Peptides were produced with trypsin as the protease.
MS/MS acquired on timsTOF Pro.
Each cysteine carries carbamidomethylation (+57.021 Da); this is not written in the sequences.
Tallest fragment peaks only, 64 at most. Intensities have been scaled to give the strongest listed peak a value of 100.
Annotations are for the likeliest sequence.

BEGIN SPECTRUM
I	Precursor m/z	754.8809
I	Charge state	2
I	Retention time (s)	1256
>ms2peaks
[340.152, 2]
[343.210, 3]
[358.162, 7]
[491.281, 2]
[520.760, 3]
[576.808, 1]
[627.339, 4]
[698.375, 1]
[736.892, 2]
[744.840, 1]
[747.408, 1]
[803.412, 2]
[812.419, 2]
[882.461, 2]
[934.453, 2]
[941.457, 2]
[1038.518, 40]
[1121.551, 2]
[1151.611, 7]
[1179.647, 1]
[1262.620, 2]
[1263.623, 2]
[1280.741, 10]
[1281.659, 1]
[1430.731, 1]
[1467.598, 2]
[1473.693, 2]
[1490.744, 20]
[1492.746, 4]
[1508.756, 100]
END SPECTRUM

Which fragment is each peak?
1508.756 -> precursor | 1038.518 -> y_9 | 358.162 -> b_3 | 627.339 -> y_5 | 343.210 -> y_3 | 1263.623 -> y_11-NH3 | 340.152 -> b_3-H2O | 941.457 -> y_8 | 812.419 -> y_7 | 698.375 -> y_6

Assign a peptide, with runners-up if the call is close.
EVELPENAHFAPR (99%)

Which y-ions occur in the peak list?
y3, y5, y6, y7, y8 and y9.

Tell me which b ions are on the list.
b3.